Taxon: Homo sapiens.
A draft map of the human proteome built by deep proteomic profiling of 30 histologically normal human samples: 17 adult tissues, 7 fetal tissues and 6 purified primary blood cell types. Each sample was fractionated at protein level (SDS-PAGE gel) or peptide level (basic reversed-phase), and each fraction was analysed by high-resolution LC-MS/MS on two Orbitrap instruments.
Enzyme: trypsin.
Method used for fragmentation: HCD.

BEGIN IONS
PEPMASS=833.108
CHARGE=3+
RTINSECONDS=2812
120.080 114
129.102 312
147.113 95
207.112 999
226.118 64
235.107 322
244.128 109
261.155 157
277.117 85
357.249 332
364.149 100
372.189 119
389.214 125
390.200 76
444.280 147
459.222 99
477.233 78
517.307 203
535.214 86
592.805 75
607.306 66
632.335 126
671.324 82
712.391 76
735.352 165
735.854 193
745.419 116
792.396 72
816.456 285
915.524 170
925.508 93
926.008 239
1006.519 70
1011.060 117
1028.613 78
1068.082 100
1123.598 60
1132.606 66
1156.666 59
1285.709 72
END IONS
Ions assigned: 207.11 is a2; 235.11 is b2; 129.10 is y1-18; 816.46 is y7; 517.31 is y4; 735.85 is b13^2+i; 915.52 is y8; 735.35 is b13^2; 261.16 is y2; 632.34 is y5; 389.21 is y3; 372.19 is y3-17; 745.42 is y6; 120.08 is F immonium; 244.13 is y2-17; 364.15 is b3; 147.11 is y1; 925.51 is y16^2; 535.21 is b5; 277.12 is internal FE; 671.32 is b12^2; 1028.61 is y9; 1285.71 is y11; 1123.60 is y20-17^2; 1156.67 is y10
Best candidate: SFENGIGKELHEQLVALDKQNK (very strong)
PTMs: none
Formula: C109H177N31O36
Monoisotopic mass: 2496.2973 Da
Explained intensity: 72%
Backbone bonds with an ion: 15 of 21
Species: Homo sapiens
Measured neutral mass: 2496.302 Da